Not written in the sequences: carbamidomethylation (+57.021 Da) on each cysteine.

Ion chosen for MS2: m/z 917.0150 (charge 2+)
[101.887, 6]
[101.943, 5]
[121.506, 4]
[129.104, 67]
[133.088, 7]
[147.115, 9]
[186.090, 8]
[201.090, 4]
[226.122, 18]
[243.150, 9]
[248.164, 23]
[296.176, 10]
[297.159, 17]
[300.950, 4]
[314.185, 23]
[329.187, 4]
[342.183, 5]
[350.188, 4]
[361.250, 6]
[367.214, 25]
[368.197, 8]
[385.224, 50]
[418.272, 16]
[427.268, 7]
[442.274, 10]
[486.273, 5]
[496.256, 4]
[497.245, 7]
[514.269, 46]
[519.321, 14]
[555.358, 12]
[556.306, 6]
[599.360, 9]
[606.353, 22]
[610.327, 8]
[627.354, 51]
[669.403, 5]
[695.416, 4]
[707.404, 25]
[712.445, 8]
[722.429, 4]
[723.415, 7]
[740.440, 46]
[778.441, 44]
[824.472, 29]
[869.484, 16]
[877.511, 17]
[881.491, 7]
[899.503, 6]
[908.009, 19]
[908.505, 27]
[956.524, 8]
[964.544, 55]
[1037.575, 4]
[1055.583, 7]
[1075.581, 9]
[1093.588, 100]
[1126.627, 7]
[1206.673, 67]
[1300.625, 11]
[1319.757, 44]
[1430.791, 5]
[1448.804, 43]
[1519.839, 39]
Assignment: ANKAELIESVATSTGLTK (99%)
Chemical formula: C78H137N21O29
Precursor error: +14.4 ppm
Share of listed intensity explained: 91%
Observed mass: 1832.015 Da
Order taken from the database: none
Fragment matches: 129.104: y1-H2O, 147.115: y1, 186.090: b2, 201.090: internal-AE, 243.150: internal-NK, 248.164: y2, 296.176: b3-H2O, 297.159: b3-NH3, 314.185: b3, 329.187: internal-KAE, 361.250: y3, 367.214: b4-H2O, 368.197: b4-NH3, 385.224: b4, 418.272: y4, 442.274: internal-KAEL, 486.273: a5, 496.256: b5-H2O, 497.245: b5-NH3, 514.269: b5, 519.321: y5, 599.360: a6, 606.353: y6, 610.327: b6-NH3, 627.354: b6, 707.404: y7, 712.445: a7, 722.429: b7-H2O, 723.415: b7-NH3, 740.440: b7, 778.441: y8, 824.472: y16(2+), 869.484: b8, 877.511: y9, 881.491: y17(2+), 908.009: precursor-H2O(2+), 908.505: precursor-NH3(2+), 956.524: b9, 964.544: y10, 1037.575: b10-H2O, 1055.583: b10, 1075.581: y11-H2O, 1093.588: y11, 1126.627: b11, 1206.673: y12, 1319.757: y13, 1430.791: y14-H2O, 1448.804: y14, 1519.839: y15

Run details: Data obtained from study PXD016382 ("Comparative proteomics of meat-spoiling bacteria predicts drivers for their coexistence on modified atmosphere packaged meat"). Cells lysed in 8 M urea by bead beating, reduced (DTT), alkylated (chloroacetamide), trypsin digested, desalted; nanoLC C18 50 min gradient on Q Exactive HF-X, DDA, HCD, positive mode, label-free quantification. Sample details: material: bacterial cells; medium: meat simulation medium; time: exponential growth phase. The digestion used trypsin. Mass spectrometer Q Exactive HF-X, fragmentation HCD.